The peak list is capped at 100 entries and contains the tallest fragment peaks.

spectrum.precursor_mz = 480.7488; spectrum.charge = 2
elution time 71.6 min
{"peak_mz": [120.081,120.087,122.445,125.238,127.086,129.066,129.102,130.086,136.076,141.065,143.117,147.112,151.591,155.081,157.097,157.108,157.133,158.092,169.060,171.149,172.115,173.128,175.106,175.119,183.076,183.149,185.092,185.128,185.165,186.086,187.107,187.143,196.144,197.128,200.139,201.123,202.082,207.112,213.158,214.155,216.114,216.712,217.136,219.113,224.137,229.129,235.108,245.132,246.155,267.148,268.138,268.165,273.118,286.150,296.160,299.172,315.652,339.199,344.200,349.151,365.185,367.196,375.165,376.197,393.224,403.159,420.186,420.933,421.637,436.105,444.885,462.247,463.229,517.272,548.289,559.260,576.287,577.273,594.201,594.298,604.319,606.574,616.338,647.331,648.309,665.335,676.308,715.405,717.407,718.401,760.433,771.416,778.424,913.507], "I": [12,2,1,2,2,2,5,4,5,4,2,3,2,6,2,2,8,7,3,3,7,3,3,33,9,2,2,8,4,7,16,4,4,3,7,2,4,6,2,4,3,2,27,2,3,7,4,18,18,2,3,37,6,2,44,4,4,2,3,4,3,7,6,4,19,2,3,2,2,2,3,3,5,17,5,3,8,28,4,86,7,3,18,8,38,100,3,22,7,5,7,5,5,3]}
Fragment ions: 665.335 -> y6, 594.298 -> y5, 296.160 -> b3, 648.309 -> y6-NH3, 268.165 -> a3, 175.119 -> y1, 577.273 -> y5-NH3, 393.224 -> y3, 246.155 -> y2, 120.081 -> imm F, 183.076 -> b2, 157.133 -> AI-CO internal, 576.287 -> y5-H2O, 185.128 -> AI internal, 229.129 -> y2-NH3, 367.196 -> b4, 158.092 -> y1-NH3, 186.086 -> AN internal, 155.081 -> a2, 207.112 -> SF-CO internal, 273.118 -> ANS internal, 778.424 -> y7, 463.229 -> b5-H2O, 376.197 -> y3-NH3, 202.082 -> NS internal, 299.172 -> IAN internal, 349.151 -> NSF internal, 235.108 -> SF internal, 462.247 -> y4-H2O, 420.186 -> ANSF internal, 157.108 -> y1-H2O, 339.199 -> a4, 219.113 -> FA internal
Best match: [Gln->pyro-Glu]-QAIANSFAR
Assignment confidence: 99%
Elemental formula: C42H65N13O13 | Monoisotopic mass: 959.4825 Da | Precursor error: +0.6 ppm | Intensity explained: 64% | Bond coverage: 6 of 8 | Neutral mass: 959.483 Da

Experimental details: The peptides result from digestion with trypsin. Instrument and fragmentation method: Q Exactive, HCD.